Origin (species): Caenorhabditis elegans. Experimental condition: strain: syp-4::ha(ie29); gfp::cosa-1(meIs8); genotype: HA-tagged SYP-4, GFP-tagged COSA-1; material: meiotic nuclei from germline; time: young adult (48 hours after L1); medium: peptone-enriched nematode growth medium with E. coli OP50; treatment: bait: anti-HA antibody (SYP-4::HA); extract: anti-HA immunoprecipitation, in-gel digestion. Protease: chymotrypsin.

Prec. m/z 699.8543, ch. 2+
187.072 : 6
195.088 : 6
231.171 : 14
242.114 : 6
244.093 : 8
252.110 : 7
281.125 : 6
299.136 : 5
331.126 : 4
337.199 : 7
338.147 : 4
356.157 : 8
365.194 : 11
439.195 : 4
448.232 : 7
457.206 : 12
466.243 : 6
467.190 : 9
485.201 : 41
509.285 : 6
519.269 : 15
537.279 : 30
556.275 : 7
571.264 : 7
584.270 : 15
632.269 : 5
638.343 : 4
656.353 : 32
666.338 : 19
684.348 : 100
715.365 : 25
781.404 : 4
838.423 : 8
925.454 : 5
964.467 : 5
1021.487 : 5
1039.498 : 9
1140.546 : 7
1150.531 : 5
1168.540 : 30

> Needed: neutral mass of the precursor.
1397.694 Da, the result of (m/z minus 1.00728) times 2.

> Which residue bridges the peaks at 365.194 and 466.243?
That is a gap of 101.049, so it matches threonine (T) (residue mass 101.048).

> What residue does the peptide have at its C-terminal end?
Leucine or isoleucine, written L/I.

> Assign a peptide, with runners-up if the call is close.
HGGITAFPGSGGEVL
Reliability: 0.99
Not ruled out: none in contention

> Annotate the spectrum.
684.35 b7
485.20 int(PGSGGE)
656.35 a7
1168.54 b13
537.28 b6
715.37 y8
666.34 b7-H2O
519.27 b6-H2O
231.17 y2
365.19 b4
1039.50 b12
838.42 b9
356.16 int(PGSGG)
244.09 int(GGE)
448.23 b5-H2O
337.20 a4
1140.55 a13
252.11 b3
509.29 a6
195.09 b2
242.11 int(PGS)
187.07 int(GE)
466.24 b5
964.47 b11-H2O
1150.53 b13-H2O
925.45 b10
1021.49 b12-H2O
299.14 int(PGSG)
331.13 int(SGGE)
781.40 b8

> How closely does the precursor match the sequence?
The calculated m/z is 699.8542, so the error is +0.1 ppm.

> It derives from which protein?
Large ribosomal subunit protein mL50 (mrpl-50, Q22623), residues 207 to 221.

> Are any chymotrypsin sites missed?
It has none.